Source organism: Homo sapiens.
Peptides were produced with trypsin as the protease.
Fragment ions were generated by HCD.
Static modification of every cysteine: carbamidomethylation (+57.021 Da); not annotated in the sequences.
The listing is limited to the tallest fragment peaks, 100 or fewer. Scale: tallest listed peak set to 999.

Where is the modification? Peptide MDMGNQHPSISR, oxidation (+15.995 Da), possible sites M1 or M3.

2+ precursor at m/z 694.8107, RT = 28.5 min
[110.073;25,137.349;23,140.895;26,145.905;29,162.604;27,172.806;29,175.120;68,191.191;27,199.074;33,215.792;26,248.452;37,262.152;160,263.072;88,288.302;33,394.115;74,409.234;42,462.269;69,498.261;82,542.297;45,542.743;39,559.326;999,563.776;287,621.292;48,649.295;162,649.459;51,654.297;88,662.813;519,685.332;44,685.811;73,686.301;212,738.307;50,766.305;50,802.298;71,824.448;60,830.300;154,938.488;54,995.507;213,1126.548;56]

A modification at M1 accounts for b2 at 263.072, y10(2+) at 563.776 and y10 at 1126.548, whereas one at M3 does not. Site: M1. Peptide: M(ox)DMGNQHPSISR.

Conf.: high
What each peak is: Imm-H (110.073); y1 (175.120); b2-CH4SO (199.074); y2 (262.152); b2 (263.072); b3 (394.115); y4 (462.269); y9(2+) (498.261); y5-NH3 (542.297); y5 (559.326); y10(2+) (563.776); y11(2+) (621.292); precursor-CH4SO(2+) (662.813); precursor-H2O(2+) (685.811); precursor-NH3(2+) (686.301); b7-CH4SO (766.305); y7 (824.448); b7 (830.300); y8 (938.488); y9 (995.507); y10 (1126.548)